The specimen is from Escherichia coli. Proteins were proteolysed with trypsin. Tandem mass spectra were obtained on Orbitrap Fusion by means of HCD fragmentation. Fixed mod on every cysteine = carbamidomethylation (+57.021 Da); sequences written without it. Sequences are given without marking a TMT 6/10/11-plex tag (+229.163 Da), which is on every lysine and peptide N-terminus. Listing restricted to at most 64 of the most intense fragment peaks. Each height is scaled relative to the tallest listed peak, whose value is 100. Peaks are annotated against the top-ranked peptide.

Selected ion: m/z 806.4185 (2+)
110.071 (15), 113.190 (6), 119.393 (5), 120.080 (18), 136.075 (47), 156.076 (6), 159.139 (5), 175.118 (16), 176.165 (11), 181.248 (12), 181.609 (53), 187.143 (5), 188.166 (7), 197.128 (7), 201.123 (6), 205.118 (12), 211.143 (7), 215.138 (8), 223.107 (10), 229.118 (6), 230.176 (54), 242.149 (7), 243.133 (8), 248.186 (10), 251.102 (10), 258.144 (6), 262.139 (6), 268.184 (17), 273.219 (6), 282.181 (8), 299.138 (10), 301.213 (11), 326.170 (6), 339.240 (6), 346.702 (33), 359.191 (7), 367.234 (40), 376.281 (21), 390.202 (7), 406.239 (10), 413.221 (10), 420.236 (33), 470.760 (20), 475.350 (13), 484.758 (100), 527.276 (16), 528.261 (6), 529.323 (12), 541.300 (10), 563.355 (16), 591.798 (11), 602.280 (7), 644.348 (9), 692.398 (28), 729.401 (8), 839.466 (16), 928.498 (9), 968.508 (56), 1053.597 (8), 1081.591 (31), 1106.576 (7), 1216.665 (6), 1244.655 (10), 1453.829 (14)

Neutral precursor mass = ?
1610.822 Da, found by subtracting 1.00728 from the m/z and multiplying the difference by 2.

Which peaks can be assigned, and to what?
[(205.118, "y2"), (367.234, "b1"), (563.355, "b3"), (692.398, "b4"), (839.466, "b5"), (420.236, "b5(2+)"), (968.508, "b6"), (484.758, "b6(2+)"), (1081.591, "b7"), (541.300, "b7(2+)"), (1244.655, "b8"), (339.240, "a1"), (1053.597, "a7"), (1216.665, "a8"), (197.128, "int PV"), (201.123, "int VE-28"), (215.138, "int EL-28"), (223.107, "int YS-28"), (229.118, "int VE"), (243.133, "int EL"), (251.102, "int YS"), (326.170, "int PVE"), (390.202, "int FEL"), (110.071, "H immonium"), (120.080, "F immonium"), (136.075, "Y immonium")]

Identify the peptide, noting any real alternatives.
HPVEFELYYSV
Confidence: 99%

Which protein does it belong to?
Glutamine synthetase (glnA, P0A9C7), residues 459 to 469.

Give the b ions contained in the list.
b1, b3, b4, b5, b6, b7 and b8.

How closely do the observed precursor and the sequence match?
The theoretical value, m/z 806.4165, yields a relative error of +2.5 ppm.